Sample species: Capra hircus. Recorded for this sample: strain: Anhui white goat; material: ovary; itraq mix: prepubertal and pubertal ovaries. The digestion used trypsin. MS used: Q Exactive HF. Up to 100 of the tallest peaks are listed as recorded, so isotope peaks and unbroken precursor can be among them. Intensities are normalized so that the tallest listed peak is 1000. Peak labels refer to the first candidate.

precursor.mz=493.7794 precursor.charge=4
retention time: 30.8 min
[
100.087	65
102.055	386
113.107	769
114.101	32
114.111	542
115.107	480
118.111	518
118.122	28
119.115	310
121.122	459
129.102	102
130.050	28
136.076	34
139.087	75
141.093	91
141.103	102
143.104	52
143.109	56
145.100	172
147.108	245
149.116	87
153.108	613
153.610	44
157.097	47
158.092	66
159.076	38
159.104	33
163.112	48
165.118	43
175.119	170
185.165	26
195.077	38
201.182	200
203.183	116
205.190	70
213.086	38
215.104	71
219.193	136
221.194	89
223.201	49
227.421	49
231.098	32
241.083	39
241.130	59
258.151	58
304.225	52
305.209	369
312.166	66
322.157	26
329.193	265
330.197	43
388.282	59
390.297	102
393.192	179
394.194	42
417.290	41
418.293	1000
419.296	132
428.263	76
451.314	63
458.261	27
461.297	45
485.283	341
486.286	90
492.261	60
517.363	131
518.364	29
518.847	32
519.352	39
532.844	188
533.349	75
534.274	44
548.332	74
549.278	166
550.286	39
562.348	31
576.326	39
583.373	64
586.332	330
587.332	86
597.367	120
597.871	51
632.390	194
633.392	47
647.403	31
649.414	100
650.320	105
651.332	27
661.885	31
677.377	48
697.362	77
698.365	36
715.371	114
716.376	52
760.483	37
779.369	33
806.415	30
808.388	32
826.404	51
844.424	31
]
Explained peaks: y1 +R = 175.119 | y2 +M(+15.99) = 322.157 | y3 +A = 393.192 | y5 +GV = 549.278 | y6 +T = 650.320 | y7 +E = 779.369 | b1 +(+304.21)-L = 418.293 | b2 +V = 517.363 | b3 +D = 632.390 | b4^2+ +K(+304.21) = 532.844 | b5^2+ +E = 597.367 | b6^2+ +E = 661.885 | y1-NH3 = 158.092 | y3-CH4SO = 329.193 | y4-CH4SO = 428.263 | y5-CH4SO = 485.283 | y6-CH4SO = 586.332 | y7-CH4SO = 715.371 | a1 = 390.297 | internal VDK(+304.21) = 647.403 | internal DK(+304.21)E = 677.377 | internal DK(+304.21)EE = 806.415 | imm. E = 102.055 | tag ion = 305.209 | reporter ion = 113.107 | reporter ion = 114.111 | reporter ion = 115.107 | reporter ion = 118.111 | reporter ion = 118.122 | reporter ion = 119.115 | reporter ion = 121.122 | y3-CH4SO iso1 = 330.197 | y3 iso1 = 394.194 | b1 iso1 = 419.296 | y5-CH4SO iso1 = 486.286 | b2 iso1 = 518.364 | b4^2+ iso1 = 533.349 | y5 iso1 = 550.286 | y6-CH4SO iso1 = 587.332 | b5^2+ iso1 = 597.871 | b3 iso1 = 633.392 | y7-CH4SO iso1 = 716.376
Possible sequences:
#1 (+304.21)-LVDK(+304.21)EETGVAM(+15.99)R [very high]
Elemental formula: C70[13C]14H146N22[15N]2O27S
Share of listed intensity explained: 66%
Cleavages seen: 10 of 11
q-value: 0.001
Precursor neutral mass: 1971.088 Da
Order not shown by the fragments: G8-V9